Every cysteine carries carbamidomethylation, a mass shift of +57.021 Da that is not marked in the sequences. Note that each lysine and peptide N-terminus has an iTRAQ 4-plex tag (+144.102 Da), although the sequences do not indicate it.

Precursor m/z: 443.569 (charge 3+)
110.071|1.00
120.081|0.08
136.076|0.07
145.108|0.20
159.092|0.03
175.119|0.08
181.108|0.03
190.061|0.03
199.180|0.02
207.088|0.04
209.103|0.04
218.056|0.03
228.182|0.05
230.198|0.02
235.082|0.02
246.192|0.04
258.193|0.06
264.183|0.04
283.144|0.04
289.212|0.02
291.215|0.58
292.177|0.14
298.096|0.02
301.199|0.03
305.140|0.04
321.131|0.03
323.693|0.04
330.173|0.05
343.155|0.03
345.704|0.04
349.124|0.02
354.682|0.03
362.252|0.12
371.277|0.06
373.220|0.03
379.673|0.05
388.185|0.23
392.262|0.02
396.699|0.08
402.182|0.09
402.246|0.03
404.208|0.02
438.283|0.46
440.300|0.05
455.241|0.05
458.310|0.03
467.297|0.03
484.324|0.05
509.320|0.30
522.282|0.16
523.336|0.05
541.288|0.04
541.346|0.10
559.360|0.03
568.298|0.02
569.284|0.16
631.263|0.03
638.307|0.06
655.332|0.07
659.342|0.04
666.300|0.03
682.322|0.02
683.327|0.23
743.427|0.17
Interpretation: FYNNHAFK
Reliability: 99%
Could also be: -
Calculated monoisotopic mass: 1327.6917 Da | Species: Mus musculus | Measured neutral mass: 1327.685 Da | Residues whose order the peaks leave open: none
Ions assigned:
- 110.07: immonium H
- 120.08: immonium F
- 136.08: immonium Y
- 145.11: cleaved tag
- 181.11: int HA-CO
- 209.10: int HA
- 264.18: a1
- 291.22: y1
- 292.18: b1
- 323.69: y4^2
- 402.18: b5-NH3^2
- 438.28: y2
- 455.24: b2
- 509.32: y3
- 541.29: a3
- 569.28: b3
- 655.33: a4
- 666.30: b4-NH3
- 683.33: b4

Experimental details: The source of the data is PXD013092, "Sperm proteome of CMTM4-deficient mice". The sample analysed here came from Mus musculus. Sample details: material: sperm; itraq mix: Cmtm4 knockout and wild type. Enzymatic digestion was performed using trypsin. Measured on Q Exactive.